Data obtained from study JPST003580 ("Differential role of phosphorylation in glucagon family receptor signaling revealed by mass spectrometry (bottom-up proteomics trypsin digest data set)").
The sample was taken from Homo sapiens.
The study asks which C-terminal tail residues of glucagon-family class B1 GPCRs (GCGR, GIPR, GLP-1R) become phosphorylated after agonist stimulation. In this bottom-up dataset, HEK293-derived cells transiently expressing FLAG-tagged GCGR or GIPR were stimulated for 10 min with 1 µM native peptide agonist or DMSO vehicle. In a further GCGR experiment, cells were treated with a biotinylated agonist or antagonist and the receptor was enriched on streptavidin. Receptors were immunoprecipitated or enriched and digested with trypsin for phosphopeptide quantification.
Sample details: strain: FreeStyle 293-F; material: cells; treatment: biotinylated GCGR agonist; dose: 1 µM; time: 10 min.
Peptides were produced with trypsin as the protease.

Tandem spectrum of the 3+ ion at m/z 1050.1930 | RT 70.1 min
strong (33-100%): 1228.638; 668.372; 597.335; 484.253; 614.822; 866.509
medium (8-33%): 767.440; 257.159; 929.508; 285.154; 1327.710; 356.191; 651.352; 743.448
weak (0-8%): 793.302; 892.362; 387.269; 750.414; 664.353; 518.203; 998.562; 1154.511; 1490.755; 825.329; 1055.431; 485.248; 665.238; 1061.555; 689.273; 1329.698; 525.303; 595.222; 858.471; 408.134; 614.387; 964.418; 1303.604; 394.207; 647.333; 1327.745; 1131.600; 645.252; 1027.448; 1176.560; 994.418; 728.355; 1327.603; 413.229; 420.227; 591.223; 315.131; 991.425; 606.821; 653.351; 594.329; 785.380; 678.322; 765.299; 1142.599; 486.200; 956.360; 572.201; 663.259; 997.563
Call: (cam)-NIAQIAVVMGSC(cam)TAGGAYVPAMADENIIVR
Confidence in the match: medium
Measured neutral mass: 3147.557 Da
Marked peaks: 387.269 = y3; 614.387 = y5; 743.448 = y6; 858.471 = y7; 929.508 = y8; 1131.600 = y10; 1228.638 = y11; 614.822 = y11 2+; 1327.710 = y12; 664.353 = y12 2+; 1490.755 = y13; 285.154 = b2; 356.191 = b3; 484.253 = b4; 597.335 = b5; 668.372 = b6; 767.440 = b7; 866.509 = b8; 997.563 = b9; 651.352 = b6-NH3; 750.414 = b7-NH3; 257.159 = a2; 486.200 = PAMAD internal